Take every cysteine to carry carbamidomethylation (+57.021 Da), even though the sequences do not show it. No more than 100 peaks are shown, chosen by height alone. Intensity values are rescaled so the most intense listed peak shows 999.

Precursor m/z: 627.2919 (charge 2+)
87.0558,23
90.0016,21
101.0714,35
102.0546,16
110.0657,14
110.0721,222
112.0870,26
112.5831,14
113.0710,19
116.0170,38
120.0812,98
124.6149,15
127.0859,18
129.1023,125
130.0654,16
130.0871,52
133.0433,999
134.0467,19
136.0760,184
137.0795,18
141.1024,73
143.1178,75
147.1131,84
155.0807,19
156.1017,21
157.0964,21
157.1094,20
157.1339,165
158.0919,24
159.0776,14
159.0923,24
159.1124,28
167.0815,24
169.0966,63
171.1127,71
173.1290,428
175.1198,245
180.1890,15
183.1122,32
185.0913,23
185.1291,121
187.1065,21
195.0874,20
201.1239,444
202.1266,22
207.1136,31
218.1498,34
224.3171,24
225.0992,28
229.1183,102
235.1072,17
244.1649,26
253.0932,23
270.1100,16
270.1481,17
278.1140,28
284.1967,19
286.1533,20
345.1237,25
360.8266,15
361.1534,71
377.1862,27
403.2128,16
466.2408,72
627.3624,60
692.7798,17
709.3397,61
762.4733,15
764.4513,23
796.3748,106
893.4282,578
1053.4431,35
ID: SLCPSGWYQR
Certainty: confident
Theoretical neutral mass: 1252.5659 Da
Precursor mass error: +2.7 ppm
Explained intensity: 64%
Bonds covered: 6 of 9
From protein: Cytochrome c oxidase subunit 12, mitochondrial (SMACR_06731, A0A8S8ZR69)
Position in protein: 81-90
Neutral mass: 1252.569 Da
Stretches of unproven order: S1-L2, G6-W7, Y8-Q9
Marked peaks: y1 = 175.1198, y3 = 466.2408, y5 = 709.3397, y6 = 796.3748, y7 = 893.4282, y8 = 1053.4431, b2 = 201.1239, b3 = 361.1534, y1-H2O = 157.1094, y1-NH3 = 158.0919, y2-NH3 = 286.1533, b2-H2O = 183.1122, a2 = 173.1290, int(PS-CO) = 157.0964, int(PS-H2O) = 167.0815, int(PS) = 185.0913, int(CPS) = 345.1237, imm. Q = 101.0714, imm. R-NH3 = 112.0870, imm. C(cam) = 133.0433, imm. Y = 136.0760, imm. W = 159.0923, imm. C(cam) isotope = 134.0467, imm. Y isotope = 137.0795, b2 isotope = 202.1266

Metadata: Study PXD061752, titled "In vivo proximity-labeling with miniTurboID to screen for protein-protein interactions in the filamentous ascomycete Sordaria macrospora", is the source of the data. The sample was prepared from Sordaria macrospora. Mycelium grown 3 days in BMM, biotin pulse; lysis, Strep-Tactin affinity capture of biotinylated proteins, SDS-PAGE, in-gel trypsin digestion, C18 StageTips; nanoLC C18 on Q Exactive HF, data-dependent top10 HCD; MaxQuant LFQ. The sample: material: mycelium, biotin affinity-enriched proteins; medium: Biomalt maize medium. The digestion used trypsin. The mass spectrometer was Q Exactive HF. Note that fragments of known charge are reported as if singly charged.